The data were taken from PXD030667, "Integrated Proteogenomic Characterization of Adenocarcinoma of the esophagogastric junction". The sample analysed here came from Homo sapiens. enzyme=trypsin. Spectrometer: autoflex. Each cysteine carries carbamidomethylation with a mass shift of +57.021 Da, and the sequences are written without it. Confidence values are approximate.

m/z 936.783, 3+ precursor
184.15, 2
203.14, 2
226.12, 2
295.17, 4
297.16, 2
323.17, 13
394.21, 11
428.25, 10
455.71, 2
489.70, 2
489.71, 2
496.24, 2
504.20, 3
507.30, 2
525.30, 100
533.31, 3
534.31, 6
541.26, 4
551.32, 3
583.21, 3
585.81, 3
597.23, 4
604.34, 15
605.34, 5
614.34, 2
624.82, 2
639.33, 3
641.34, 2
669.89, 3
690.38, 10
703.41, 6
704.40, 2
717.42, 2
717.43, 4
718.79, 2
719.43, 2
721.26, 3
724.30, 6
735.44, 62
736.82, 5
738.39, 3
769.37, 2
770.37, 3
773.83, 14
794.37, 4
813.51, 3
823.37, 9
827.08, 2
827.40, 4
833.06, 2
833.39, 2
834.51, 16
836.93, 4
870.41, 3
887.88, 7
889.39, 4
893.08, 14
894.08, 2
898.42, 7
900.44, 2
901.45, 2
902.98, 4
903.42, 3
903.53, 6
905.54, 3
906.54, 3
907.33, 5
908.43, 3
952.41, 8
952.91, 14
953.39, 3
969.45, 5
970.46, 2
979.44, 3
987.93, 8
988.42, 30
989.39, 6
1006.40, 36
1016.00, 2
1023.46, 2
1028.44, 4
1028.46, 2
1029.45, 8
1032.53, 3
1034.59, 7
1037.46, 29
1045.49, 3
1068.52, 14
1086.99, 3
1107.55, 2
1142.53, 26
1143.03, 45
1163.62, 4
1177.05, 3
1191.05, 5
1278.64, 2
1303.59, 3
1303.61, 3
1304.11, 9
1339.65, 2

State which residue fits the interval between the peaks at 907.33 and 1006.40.
The match is valine (V): gap 99.07, residue mass 99.07.

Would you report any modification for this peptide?
Yes; phosphorylation on S5.

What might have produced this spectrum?
ERPES(ph)PMVPSEQVVEEAVPLPPQAL (high, 99%)

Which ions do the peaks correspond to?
{"y2+": 203.14, "internal PPQ": 323.17, "internal PPQA": 394.21, "y4+": 428.25, "y5+": 525.30, "internal PSEQV": 541.26, "internal PLPPQA": 604.34, "internal PES(ph)PMV": 721.26, "b12++": 724.30, "y7+": 735.44, "b13++": 773.83, "b14++": 823.37, "y8+": 834.51, "b15++": 887.88, "b16-H3PO4++": 903.42, "y9+": 905.54, "b7+": 907.33, "b8-H3PO4+": 908.43, "b16++": 952.41, "b16++ iso1": 952.91, "b17++": 987.93, "b8-NH3+": 989.39, "b8+": 1006.40, "b18-H2O++": 1028.46, "y10+": 1034.59, "b18++": 1037.46, "b20++": 1142.53, "b20++ iso1": 1143.03, "y11+": 1163.62, "b21++": 1191.05, "b23++": 1303.61}

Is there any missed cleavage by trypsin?
None present.

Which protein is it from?
FK506-binding protein 15 (FKBP15, Q5T1M5), residues 975 to 999.

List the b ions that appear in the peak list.
b7, b8, b12, b13, b14, b15, b16, b17, b18, b20, b21 and b23.